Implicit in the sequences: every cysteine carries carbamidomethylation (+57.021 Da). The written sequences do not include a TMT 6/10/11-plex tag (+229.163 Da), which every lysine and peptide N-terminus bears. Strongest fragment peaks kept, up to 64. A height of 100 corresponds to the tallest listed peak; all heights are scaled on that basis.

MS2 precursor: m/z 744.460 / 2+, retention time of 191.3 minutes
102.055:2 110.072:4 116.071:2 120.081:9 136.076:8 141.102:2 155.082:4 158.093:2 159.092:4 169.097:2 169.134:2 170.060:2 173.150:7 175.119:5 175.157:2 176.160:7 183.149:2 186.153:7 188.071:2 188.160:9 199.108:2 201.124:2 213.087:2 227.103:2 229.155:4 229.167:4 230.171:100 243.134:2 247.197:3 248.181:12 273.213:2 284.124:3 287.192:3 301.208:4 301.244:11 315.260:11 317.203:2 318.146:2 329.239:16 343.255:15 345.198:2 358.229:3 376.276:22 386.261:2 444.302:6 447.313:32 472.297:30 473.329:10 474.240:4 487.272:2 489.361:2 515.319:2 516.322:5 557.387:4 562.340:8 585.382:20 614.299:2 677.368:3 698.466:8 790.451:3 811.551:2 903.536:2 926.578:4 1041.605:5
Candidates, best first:
  LELIIDDAK, probability 99%
Intensity explained: 59%
Order taken from the database: none
Annotated peaks:
- y1, 376.276
- y2, 447.313
- y3, 562.340
- y4, 677.368
- y5, 790.451
- y6, 903.536
- b1, 343.255
- b2, 472.297
- b3, 585.382
- b4, 698.466
- b5, 811.551
- b6, 926.578
- b7, 1041.605
- a1, 315.260
- a2, 444.302
- a3, 557.387
- imm(E), 102.055
- tag ion, 230.171

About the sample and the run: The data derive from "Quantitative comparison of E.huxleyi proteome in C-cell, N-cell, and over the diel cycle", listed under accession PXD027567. The analysed material came from Emiliania huxleyi. The peptides come from proteins digested with trypsin. The mass spectrometer used was Q Exactive HF, with HCD as the fragmentation method.